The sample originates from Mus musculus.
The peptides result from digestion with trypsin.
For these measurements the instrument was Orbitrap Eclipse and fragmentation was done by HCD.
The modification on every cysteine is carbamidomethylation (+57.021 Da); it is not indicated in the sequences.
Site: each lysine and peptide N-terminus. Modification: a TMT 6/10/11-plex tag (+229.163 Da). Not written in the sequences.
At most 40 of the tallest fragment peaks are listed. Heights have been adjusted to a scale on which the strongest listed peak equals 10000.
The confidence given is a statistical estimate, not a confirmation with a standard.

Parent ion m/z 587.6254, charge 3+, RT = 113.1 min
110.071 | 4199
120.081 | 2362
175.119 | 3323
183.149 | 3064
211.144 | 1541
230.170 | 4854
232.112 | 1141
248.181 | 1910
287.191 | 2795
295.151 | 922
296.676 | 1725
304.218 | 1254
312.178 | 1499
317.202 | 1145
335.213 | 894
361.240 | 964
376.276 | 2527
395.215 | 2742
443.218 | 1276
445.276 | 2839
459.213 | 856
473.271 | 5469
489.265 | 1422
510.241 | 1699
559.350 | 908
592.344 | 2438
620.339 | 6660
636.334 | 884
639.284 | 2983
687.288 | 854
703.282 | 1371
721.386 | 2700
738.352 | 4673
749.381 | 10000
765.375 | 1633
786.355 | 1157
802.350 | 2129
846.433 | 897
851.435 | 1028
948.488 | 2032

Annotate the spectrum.
175.119 y1 +R, 312.178 y2 +H, 459.213 y3 +M(ox), 703.282 y5 +ED, 802.350 y6 +V, 287.191 b1 +G, 473.271 b2 +W, 620.339 b3 +F, 749.381 b4 +E, 846.433 b5 +P, 295.151 y2-NH3, 395.215 y3-CH4SO, 510.241 y4-CH4SO, 639.284 y5-CH4SO, 738.352 y6-CH4SO, 851.435 y7-CH4SO, 948.488 y8-CH4SO, 445.276 a2, 592.344 a3, 721.386 a4, 183.149 internal PI-CO, 211.144 internal PI, 110.071 Imm-H, 120.081 Imm-F, 230.170 whole tag

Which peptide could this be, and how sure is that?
{"GWFEPIVEDM(ox)HR": 0.99}

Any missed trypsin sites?
Missed sites: 0.